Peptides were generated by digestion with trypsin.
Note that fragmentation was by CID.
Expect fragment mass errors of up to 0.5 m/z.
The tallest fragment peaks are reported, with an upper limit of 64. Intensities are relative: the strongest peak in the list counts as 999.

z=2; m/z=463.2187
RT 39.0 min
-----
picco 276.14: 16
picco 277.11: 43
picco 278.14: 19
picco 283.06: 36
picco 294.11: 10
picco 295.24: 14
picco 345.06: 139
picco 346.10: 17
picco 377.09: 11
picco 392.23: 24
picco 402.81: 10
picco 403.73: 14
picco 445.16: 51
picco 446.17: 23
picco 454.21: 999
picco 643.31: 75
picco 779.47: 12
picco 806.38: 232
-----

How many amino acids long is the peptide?
Number of residues: 7.

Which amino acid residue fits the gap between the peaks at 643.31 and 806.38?
It works out to 163.07, which fits tyrosine (Y) (residue mass 163.06).

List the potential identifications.
1) KYSTYYT	high

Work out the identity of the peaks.
y2+ (283.06), p-H2O++ (454.21), b5+ (643.31), b6+ (806.38)

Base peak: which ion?
m/z 454.21 is p-H2O++: the whole peptide after loss of water.

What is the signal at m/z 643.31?
At m/z 643.31: b5+, corresponding to the first 5 residues (KYSTY), charge 1+.

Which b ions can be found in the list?
b5 and b6.

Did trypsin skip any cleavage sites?
Missed cleavages: 1; C-terminal to K1.